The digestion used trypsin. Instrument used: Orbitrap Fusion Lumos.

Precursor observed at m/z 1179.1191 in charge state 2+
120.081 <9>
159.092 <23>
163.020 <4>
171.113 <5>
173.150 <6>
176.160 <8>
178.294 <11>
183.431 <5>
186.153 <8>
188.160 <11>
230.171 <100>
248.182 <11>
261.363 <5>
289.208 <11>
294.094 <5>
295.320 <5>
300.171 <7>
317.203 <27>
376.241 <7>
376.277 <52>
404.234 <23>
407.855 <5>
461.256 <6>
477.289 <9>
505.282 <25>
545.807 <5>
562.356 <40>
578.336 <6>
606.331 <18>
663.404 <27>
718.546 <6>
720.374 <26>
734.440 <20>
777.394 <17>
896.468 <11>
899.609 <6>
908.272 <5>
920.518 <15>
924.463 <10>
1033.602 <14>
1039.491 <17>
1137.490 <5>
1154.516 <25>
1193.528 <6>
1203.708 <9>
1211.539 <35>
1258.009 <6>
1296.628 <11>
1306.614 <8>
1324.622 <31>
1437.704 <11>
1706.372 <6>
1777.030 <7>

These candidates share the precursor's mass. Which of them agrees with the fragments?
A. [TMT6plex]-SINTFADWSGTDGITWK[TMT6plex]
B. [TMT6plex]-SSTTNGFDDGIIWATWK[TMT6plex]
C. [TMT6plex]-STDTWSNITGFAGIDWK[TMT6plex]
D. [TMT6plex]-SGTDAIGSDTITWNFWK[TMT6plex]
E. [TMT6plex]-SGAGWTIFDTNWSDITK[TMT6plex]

Option B: [TMT6plex]-SSTTNGFDDGIIWATWK[TMT6plex].

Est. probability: 0.99
Assigned peaks: 230.171: intact tag | 376.277: y1 | 562.356: y2 | 1211.539: b10 | 1324.622: b11 | 317.203: b1 | 663.404: y3 | 720.374: b5 | 505.282: b3 | 1154.516: b9 | 404.234: b2 | 159.092: imm W | 734.440: y4 | 606.331: b4 | 777.394: b6 | 1039.491: b8 | 920.518: y5 | 1033.602: y6 | 289.208: a1 | 1296.628: a11 | 896.468: a7 | 1437.704: b12 | 924.463: b7 | 1203.708: y8 | 120.081: imm F | 477.289: a3 | 1306.614: b11-H2O | 376.241: a2 | 300.171: internal IW | 1193.528: b10-H2O | 578.336: a4 | 1137.490: b9-NH3 | 171.113: internal GI